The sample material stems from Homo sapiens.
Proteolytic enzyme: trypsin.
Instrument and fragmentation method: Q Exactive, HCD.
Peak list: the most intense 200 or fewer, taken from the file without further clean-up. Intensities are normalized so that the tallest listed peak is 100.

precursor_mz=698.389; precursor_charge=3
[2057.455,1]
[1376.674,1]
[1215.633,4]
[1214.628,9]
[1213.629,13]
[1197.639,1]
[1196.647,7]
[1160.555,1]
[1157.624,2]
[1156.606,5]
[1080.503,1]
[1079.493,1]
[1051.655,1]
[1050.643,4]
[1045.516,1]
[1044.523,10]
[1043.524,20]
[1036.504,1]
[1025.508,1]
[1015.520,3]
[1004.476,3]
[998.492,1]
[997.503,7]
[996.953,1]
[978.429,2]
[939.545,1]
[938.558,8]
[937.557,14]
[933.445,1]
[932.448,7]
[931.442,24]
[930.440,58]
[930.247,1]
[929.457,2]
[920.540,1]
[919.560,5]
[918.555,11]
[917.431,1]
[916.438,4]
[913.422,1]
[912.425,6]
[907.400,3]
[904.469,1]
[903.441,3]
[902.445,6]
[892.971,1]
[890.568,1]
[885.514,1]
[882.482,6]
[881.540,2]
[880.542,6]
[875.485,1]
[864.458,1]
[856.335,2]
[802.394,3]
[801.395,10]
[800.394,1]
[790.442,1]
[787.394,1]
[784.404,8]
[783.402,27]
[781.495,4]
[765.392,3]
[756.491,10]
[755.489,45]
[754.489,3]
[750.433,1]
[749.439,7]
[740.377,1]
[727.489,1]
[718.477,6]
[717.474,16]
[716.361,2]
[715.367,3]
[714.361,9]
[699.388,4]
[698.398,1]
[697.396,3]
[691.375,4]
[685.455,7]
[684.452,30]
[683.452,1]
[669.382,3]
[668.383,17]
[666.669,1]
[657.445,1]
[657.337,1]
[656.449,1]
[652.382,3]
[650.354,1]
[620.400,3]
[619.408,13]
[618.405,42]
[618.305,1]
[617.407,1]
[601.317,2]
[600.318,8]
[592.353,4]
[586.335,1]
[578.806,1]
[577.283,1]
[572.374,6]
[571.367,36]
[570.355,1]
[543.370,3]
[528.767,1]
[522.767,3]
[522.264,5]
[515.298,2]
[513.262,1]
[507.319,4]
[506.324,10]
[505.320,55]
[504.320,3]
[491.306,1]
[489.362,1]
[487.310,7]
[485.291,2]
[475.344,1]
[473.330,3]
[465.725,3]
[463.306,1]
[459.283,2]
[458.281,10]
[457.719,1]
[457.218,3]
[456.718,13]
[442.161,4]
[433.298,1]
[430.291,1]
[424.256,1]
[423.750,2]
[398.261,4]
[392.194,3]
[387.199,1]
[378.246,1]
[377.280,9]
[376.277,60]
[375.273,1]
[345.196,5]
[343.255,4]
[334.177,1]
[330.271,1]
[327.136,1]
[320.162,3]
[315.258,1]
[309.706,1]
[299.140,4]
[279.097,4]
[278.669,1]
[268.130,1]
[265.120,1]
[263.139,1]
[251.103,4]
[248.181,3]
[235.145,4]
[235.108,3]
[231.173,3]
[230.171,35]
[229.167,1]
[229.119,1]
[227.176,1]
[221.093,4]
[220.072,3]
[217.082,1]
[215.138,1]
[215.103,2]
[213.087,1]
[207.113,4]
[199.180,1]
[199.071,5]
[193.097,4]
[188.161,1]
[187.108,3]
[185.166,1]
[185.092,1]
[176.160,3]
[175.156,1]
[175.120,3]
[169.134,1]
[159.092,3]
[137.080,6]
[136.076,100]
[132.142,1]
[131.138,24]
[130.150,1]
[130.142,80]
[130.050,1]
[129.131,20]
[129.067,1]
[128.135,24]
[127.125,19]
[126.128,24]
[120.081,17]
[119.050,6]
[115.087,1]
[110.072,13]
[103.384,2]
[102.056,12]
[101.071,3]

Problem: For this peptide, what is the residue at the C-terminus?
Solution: Lysine, i.e. K.

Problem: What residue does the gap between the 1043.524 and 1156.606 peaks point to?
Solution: Between the peaks lies a gap of 113.082, matching leucine or isoleucine (L/I), for which the residue mass is 113.084.

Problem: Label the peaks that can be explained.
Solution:
102.056  immonium E
126.128  reporter ion
127.125  reporter ion
128.135  reporter ion
129.131  reporter ion
130.142  reporter ion
131.138  reporter ion
132.142  reporter ion isotope
136.076  immonium Y
137.080  immonium Y isotope
193.097  int(GY-CO)
199.071  int(SE-H2O)
199.180  int(IL-CO)
217.082  int(SE)
221.093  int(GY)
227.176  int(IL)
230.171  tag ion
231.173  tag ion isotope
235.145  int(YV-CO)
263.139  int(YV)
309.706  y3++
320.162  int(GYV)
334.177  int(LGY)
376.277  y1+
377.280  y1+ isotope
398.261  b2+
485.291  b3+
487.310  y2-H2O+
505.320  y2+
506.324  y2+ isotope
600.318  b4+
601.317  b4+ isotope
618.405  y3+
619.408  y3+ isotope
657.337  b5+
714.361  b6+
715.367  b6+ isotope
717.474  y4+
718.477  y4+ isotope
801.395  b7+
802.394  b7+ isotope
880.542  y5+
881.540  y5+ isotope
902.445  a8+
903.441  a8+ isotope
912.425  b8-H2O+
913.422  b8-H2O+ isotope
920.540  y6-NH3+
930.440  b8+
931.442  b8+ isotope
932.448  b8+ 2nd isotope
933.445  b8+ 3rd isotope
937.557  y6+
938.558  y6+ isotope
1025.508  b9-H2O+
1043.524  b9+
1044.523  b9+ isotope
1050.643  y7+
1051.655  y7+ isotope
1156.606  b10+
1213.629  b11+
1214.628  b11+ isotope
1215.633  b11+ 2nd isotope

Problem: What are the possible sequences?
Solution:
  [TMT6plex]-PASDGGSEILGYVLEK[TMT6plex]: 99%

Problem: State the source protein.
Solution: Titin (TTN, Q8WZ42), residues 23687 to 23702.

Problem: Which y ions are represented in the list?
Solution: y1, y2, y3, y4, y5, y6 and y7.

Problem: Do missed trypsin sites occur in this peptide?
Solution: Missed cleavages: none.

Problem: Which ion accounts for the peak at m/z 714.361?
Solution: mz=714.361; ion=b6+; description=the first 6 residues (PASDGG), charge 1+